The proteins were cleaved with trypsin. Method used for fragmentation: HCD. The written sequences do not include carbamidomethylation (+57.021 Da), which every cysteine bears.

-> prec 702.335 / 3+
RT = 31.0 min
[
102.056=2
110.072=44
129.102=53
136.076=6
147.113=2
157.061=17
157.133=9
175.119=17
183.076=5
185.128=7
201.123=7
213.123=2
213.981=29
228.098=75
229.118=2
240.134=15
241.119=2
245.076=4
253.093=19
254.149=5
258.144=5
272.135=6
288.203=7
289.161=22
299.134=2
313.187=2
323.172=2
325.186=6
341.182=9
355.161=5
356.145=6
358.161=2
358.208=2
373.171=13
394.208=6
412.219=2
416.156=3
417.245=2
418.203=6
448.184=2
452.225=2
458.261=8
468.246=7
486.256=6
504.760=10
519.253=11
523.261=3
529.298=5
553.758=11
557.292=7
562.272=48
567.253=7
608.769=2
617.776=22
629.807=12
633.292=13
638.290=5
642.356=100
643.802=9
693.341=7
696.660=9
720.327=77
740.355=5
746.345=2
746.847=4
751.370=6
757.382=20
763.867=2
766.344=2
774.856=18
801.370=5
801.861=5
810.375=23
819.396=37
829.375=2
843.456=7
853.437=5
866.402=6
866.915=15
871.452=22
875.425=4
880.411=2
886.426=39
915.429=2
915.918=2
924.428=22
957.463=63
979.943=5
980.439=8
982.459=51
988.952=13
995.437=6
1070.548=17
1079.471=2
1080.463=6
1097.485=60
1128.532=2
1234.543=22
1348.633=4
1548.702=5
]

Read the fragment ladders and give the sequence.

The precursor sits at m/z 702.335 with charge 3+, so the neutral mass is 2103.983 Da.

Reading the y ions from the C-terminus, with water plus a proton (19.018) as the start:
y1 175.119: +156.101 = R
y2 289.161: +114.042 = N
y3 418.203: +129.042 = E
y4 519.253: +101.050 = T
y5 633.292: +114.039 = N
y6 720.327: +87.035 = S
y7 819.396: +99.069 = V
y8 982.459: +163.063 = Y
y9 1097.485: +115.026 = D
y10 1234.543: +137.058 = H
y(n) 1548.702: +314.159 = a gap, perhaps K + W
Intact peptide (MH+) less the final y ion: 556.29 = an unread stretch

b series from the N-terminal end, starting value H+ (1.007):
b2 258.144: +257.137 = a gap, perhaps E + K, or R + T
b3 373.171: +115.027 = D
b4 486.256: +113.085 = L/I
b5 557.292: +71.036 = A
b(n) 871.452: +314.160 = a gap, perhaps K + W

The steps fix {257.137}DLA{314.160}HDYVSNTENR, where a mass stands for residues that they leave open. L stands for leucine or isoleucine, which have the same mass.

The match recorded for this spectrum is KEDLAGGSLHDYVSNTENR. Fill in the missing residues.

257.137: KE, 257.138 by calculation
314.160: GGSL, 314.159 by calculation
Its calculated mass is 2103.982 Da, and the precursor gives 2103.983.

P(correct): 0.99
Matched peaks: 175.119 = y1, 289.161 = y2, 418.203 = y3, 519.253 = y4, 633.292 = y5, 720.327 = y6, 819.396 = y7, 982.459 = y8, 1097.485 = y9, 1234.543 = y10, 617.776 = y10++, 746.345 = y13++, 1548.702 = y14, 774.856 = y14++, 810.375 = y15++, 866.915 = y16++, 924.428 = y17++, 988.952 = y18++, 258.144 = b2, 373.171 = b3, 486.256 = b4, 557.292 = b5, 871.452 = b9, 504.760 = b10++, 562.272 = b11++, 643.802 = b12++, 693.341 = b13++, 272.135 = y2-NH3, 1079.471 = y9-H2O, 1080.463 = y9-NH3, 608.769 = y10-H2O++, 766.344 = y14-NH3++, 801.861 = y15-NH3++, 915.429 = y17-H2O++, 915.918 = y17-NH3++, 979.943 = y18-H2O++, 980.439 = y18-NH3++, 240.134 = b2-H2O, 241.119 = b2-NH3, 355.161 = b3-H2O, 356.145 = b3-NH3, 468.246 = b4-H2O, 740.355 = b8-H2O, 853.437 = b9-H2O, 553.758 = b11-NH3++, 458.261 = a4, 529.298 = a5, 843.456 = a9, 696.660 = parent-NH3+++, 157.133 = internal-LA-CO, 185.128 = internal-LA, 201.123 = internal-SL, 229.118 = internal-DL, 245.076 = internal-ED, 253.093 = internal-HD, 358.161 = internal-EDL, 416.156 = internal-HDY, 102.056 = E immonium, 110.072 = H immonium, 136.076 = Y immonium